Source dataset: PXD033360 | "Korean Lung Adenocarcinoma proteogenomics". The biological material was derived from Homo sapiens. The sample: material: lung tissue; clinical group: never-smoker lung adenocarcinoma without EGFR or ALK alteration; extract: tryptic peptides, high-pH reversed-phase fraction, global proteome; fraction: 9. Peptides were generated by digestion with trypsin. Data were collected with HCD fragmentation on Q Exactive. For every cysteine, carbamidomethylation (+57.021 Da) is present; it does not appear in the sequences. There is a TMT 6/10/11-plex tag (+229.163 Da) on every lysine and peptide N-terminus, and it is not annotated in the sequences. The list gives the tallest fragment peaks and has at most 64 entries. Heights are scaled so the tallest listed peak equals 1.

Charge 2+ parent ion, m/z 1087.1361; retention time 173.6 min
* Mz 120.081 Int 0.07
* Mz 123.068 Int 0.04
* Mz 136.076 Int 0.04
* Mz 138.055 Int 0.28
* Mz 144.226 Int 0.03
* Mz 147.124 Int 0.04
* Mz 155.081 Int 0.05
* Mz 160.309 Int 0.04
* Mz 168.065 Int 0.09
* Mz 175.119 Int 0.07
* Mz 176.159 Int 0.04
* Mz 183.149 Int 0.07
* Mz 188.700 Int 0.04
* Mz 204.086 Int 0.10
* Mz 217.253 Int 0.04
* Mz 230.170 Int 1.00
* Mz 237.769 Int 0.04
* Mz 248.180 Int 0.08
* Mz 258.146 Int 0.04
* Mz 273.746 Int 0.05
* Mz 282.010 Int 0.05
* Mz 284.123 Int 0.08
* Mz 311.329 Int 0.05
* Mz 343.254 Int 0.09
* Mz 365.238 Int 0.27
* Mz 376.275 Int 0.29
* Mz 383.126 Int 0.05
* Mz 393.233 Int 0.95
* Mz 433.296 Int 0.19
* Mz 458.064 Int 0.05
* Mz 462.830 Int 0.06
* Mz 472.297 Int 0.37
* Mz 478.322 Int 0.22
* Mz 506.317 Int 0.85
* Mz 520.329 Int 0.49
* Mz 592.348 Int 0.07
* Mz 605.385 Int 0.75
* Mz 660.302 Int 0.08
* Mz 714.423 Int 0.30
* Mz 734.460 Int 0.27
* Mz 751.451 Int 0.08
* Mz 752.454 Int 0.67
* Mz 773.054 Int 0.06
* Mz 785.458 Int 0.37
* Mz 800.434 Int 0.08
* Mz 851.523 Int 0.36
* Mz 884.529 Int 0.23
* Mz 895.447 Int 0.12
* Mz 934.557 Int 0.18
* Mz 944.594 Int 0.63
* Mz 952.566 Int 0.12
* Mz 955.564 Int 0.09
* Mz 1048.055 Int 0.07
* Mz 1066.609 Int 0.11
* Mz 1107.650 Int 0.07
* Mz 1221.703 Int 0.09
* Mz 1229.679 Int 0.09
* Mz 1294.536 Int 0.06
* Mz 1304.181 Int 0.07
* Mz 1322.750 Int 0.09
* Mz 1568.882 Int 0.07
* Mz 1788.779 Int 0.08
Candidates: {"YIVFVTNYPLTISGK": 0.99}
PTMs: only the fixed ones; Molecular formula: C99[13C]8H167N19[15N]2O26; Explained intensity: 68%; Backbone bonds with an ion: 12 of 14; Source protein: Medium-chain acyl-CoA ligase ACSF2, mitochondrial (ACSF2, Q96CM8); Position in protein: 585-599; Neutral mass: 2172.258 Da; Order not fixed by the main ion series: P9-L10, T11-I12
Peak assignments: 120.081 is imm(F) | 136.076 is imm(Y) | 230.170 is intact tag | 258.146 is internal ISG | 365.238 is a(1) | 376.275 is y(1) | 393.233 is b(1) | 433.296 is y(2) | 478.322 is a(2) | 506.317 is b(2) | 520.329 is y(3) | 605.385 is b(3) | 734.460 is y(5) | 752.454 is b(4) | 851.523 is b(5) | 934.557 is b(6)-H2O | 944.594 is y(7) | 952.566 is b(6) | 1066.609 is b(7) | 1107.650 is y(8) | 1221.703 is y(9) | 1229.679 is b(8) | 1322.750 is y(10) | 1568.882 is y(12)